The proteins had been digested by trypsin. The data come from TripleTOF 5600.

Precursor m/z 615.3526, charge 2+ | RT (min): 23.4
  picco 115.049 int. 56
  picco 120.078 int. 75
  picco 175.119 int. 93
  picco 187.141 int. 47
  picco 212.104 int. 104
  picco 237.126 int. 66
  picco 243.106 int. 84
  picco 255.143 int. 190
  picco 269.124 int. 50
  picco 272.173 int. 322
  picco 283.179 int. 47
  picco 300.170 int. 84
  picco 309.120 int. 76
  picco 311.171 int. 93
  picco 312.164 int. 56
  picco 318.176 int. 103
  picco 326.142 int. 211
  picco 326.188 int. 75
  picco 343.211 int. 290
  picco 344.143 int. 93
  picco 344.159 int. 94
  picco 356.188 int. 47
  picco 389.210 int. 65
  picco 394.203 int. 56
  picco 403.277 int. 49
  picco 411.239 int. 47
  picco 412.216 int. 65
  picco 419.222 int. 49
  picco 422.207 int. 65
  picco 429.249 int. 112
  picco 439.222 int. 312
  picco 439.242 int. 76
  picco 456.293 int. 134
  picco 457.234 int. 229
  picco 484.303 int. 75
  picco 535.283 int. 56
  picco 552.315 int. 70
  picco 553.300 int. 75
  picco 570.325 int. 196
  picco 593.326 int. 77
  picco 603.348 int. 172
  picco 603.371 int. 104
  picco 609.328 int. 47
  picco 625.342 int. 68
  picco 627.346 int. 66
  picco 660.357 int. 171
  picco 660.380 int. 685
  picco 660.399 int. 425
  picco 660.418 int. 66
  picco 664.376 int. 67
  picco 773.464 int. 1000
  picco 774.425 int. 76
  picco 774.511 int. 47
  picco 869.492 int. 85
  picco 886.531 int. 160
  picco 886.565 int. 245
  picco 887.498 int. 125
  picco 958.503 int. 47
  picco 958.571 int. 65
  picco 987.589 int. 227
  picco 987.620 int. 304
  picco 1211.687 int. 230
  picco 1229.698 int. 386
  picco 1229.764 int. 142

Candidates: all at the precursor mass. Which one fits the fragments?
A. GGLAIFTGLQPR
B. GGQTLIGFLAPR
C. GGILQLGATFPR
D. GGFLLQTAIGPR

Candidate B, GGQTLIGFLAPR.

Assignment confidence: 99%
Annotated peaks: 115.049: b2, 120.078: immonium F, 175.119: y1, 243.106: b3, 255.143: y2-NH3, 272.173: y2, 326.142: b4-H2O, 326.188: y3-NH3, 343.211: y3, 344.159: b4, 429.249: a5, 439.222: b5-H2O, 456.293: y4, 457.234: b5, 552.315: b6-H2O, 553.300: b6-NH3, 570.325: b6, 603.371: y5, 609.328: b7-H2O, 627.346: b7, 660.380: y6, 773.464: y7, 774.425: b8, 869.492: b9-H2O, 886.565: y8, 887.498: b9, 987.589: y9, 1229.698: parent